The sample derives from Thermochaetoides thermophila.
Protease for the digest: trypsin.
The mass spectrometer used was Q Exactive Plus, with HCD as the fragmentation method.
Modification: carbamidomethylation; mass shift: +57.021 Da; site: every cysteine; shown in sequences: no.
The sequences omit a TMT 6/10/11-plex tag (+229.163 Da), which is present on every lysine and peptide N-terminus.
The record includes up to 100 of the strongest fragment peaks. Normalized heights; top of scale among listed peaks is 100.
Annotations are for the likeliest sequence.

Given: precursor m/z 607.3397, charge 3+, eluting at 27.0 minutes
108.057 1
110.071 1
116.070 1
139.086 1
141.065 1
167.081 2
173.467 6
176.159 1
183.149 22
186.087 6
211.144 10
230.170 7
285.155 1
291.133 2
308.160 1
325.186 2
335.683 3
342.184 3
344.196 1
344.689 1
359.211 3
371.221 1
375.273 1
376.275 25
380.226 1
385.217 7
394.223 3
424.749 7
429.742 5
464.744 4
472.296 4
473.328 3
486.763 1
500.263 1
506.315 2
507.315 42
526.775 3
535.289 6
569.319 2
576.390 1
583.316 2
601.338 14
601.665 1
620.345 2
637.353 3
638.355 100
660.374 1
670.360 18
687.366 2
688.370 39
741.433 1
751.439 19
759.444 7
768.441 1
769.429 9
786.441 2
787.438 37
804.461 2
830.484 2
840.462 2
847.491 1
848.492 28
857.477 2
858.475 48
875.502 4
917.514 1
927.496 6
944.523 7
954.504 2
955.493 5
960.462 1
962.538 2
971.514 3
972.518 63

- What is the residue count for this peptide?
  Number of residues: 12.

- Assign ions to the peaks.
  638.36 [y3] | 972.52 [b7] | 858.48 [b6] | 507.32 [y2] | 688.37 [b4] | 787.44 [b5] | 848.49 [y5] | 376.28 [y1] | 183.15 [PI-CO internal] | 751.44 [y4] | 670.36 [b4-H2O] | 601.34 [b3] | 211.14 [PI internal] | 769.43 [b5-H2O] | 759.44 [a5] | 424.75 [y5++] | 944.52 [a7] | 230.17 [tag ion] | 186.09 [AN internal] | 955.49 [b7-NH3] | 472.30 [b2] | 342.18 [PIM internal] | 359.21 [b1] | 962.54 [y6] | 840.46 [b6-H2O] | 325.19 [NPI internal] | 830.48 [a6] | 954.50 [b7-H2O] | 620.35 [y3-H2O] | 660.37 [a4] | 285.16 [VAN internal] | 601.67 [p-NH3+++]

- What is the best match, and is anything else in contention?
  ELESVANPIMMK, probability 99%

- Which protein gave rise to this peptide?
  Heat shock protein 70-like protein (CTHT_0007430, G0RYP6, Chaetomium thermophilum), residues 597 to 608.